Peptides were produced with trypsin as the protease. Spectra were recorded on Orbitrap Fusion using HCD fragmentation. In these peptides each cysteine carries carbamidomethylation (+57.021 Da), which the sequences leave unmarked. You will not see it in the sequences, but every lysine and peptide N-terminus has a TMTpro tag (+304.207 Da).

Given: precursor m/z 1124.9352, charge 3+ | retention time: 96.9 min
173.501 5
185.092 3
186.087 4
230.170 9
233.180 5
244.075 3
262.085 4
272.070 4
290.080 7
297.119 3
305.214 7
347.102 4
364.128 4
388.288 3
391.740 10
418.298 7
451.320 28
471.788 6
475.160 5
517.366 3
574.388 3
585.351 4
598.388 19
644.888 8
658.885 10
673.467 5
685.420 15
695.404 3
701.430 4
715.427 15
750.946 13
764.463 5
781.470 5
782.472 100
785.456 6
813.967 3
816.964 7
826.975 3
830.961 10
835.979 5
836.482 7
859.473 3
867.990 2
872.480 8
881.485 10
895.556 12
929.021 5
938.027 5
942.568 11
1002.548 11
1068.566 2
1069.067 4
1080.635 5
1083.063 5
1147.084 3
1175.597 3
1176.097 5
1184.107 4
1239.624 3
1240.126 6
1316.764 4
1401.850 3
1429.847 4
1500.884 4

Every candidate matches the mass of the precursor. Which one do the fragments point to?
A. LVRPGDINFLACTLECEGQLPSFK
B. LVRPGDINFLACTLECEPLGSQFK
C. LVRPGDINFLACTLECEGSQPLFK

A fits best. Count of matched b and y ions: 26 for A, 20 for B and 21 for C.

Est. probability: 99%
Fragment ions: 782.47 -> y4, 451.32 -> y1, 598.39 -> y2, 715.43 -> b10^2, 685.42 -> y3, 750.95 -> b11^2, 895.56 -> y5, 942.57 -> b6, 1002.55 -> b15^2, 658.89 -> b9^2, 830.96 -> b12^2, 391.74 -> y4^2, 881.49 -> b13^2, 872.48 -> b13-18^2, 418.30 -> b1, 290.08 -> int. EC, 305.21 -> whole tag, 1240.13 -> b19^2 isotope, 471.79 -> b6^2, 1176.10 -> b18^2 isotope, 1080.64 -> y7, 938.03 -> b14^2, 673.47 -> b3, 929.02 -> b14-18^2, 764.46 -> y4-18, 475.16 -> int. CEGQ, 585.35 -> b8^2, 1500.88 -> b11, 186.09 -> int. GQ, 347.10 -> int. CEG, 1429.85 -> b10, 272.07 -> int. EC-18, 1316.76 -> b9, 262.09 -> int. CT, 1239.62 -> b19^2, 517.37 -> b2, 185.09 -> int. PS, 1147.08 -> b17^2, 1401.85 -> a10, 244.08 -> int. CT-18, 1175.60 -> b18^2